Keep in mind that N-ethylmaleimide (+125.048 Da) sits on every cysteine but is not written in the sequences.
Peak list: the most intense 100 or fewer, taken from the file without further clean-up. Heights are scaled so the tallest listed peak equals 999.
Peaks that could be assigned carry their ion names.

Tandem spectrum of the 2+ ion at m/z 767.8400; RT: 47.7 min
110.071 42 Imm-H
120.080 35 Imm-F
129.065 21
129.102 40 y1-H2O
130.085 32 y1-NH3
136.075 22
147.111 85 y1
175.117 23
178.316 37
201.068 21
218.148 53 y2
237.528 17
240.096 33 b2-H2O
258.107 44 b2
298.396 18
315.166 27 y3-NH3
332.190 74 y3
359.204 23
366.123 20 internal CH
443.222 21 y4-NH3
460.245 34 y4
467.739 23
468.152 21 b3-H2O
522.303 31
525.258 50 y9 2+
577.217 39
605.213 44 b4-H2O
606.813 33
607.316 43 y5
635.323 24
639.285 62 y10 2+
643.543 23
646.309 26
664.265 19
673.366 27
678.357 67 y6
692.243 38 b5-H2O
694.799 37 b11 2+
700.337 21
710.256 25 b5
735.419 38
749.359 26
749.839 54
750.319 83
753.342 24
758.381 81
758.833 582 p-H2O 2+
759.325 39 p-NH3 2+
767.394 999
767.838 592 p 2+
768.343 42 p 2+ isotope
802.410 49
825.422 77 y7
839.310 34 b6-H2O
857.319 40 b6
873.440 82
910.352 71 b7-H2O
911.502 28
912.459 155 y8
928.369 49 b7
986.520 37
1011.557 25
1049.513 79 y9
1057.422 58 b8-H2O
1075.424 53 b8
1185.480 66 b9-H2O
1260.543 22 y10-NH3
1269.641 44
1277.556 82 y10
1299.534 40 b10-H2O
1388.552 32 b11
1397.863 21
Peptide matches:
1. EQCHSFAFQNAK (prob. 0.99)
Mods: only the fixed ones | Share of listed intensity explained: 60% | Bonds covered: 10 of 11 | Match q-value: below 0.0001

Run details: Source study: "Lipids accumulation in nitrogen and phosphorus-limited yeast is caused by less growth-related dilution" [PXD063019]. Species in the dataset: Yarrowia lipolytica and Rhodotorula toruloides. Cryomilled cells lysed in SDS, reduced, NEM-alkylated, methanol-chloroform precipitated, UPS2 spiked, LysC/trypsin digested, medium-pH reverse-phase fractionated into 24 fractions; label-free DDA on nLC-1200 with Orbitrap Fusion Lumos, 90-min gradient. Sample conditions: strain: IFO0880; material: cells; method: label-free data-dependent acquisition, Orbitrap Fusion Lumos. The protease used was trypsin. Fragmented by HCD.